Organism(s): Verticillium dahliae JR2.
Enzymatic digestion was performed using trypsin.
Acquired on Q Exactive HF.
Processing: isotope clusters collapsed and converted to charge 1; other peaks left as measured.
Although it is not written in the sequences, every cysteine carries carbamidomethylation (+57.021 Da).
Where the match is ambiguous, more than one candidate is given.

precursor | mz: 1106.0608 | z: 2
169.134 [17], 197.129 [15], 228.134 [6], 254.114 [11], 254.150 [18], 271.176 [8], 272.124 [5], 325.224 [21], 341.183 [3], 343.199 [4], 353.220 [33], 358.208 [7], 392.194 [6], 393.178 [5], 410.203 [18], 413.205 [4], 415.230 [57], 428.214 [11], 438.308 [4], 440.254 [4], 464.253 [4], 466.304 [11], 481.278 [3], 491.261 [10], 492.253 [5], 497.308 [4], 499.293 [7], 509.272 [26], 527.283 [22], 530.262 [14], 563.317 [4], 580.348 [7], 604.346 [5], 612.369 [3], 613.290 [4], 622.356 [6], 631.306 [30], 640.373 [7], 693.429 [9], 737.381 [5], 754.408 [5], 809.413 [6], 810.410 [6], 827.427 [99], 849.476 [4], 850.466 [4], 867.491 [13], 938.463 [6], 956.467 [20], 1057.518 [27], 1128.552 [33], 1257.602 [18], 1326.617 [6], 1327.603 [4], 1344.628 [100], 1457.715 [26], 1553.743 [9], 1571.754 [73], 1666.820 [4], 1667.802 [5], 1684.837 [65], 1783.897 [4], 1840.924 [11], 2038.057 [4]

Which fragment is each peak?
m/z 169.134: int PV-CO
m/z 197.129: int PV
m/z 228.134: int IN
m/z 254.114: b3-H2O
m/z 254.150: int PVG
m/z 272.124: b3
m/z 341.183: y3-NH3
m/z 353.220: int PVGV
m/z 358.208: y3
m/z 410.203: b5-H2O
m/z 413.205: int PVTD
m/z 415.230: y4
m/z 428.214: b5
m/z 466.304: int PVGVI
m/z 509.272: b6-H2O
m/z 527.283: b6
m/z 530.262: y5
m/z 580.348: int PVGVIN
m/z 612.369: a7
m/z 613.290: y6-H2O
m/z 622.356: b7-H2O
m/z 631.306: y6
m/z 640.373: b7
m/z 737.381: b8-NH3
m/z 754.408: b8
m/z 809.413: y8-H2O
m/z 827.427: y8
m/z 849.476: b9-H2O
m/z 850.466: b9-NH3
m/z 867.491: b9
m/z 938.463: y9-H2O
m/z 956.467: y9
m/z 1057.518: y10
m/z 1128.552: y11
m/z 1257.602: y12
m/z 1326.617: y13-H2O
m/z 1327.603: y13-NH3
m/z 1344.628: y13
m/z 1457.715: y14
m/z 1553.743: y15-H2O
m/z 1571.754: y15
m/z 1666.820: y16-H2O
m/z 1667.802: y16-NH3
m/z 1684.837: y16
m/z 1783.897: y17
m/z 1840.924: y18

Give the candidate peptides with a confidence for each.
1) SSPVGVINLSEATEPVTDGPNK (99%)

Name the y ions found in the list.
y3, y4, y5, y6, y8, y9, y10, y11, y12, y13, y14, y15, y16, y17 and y18.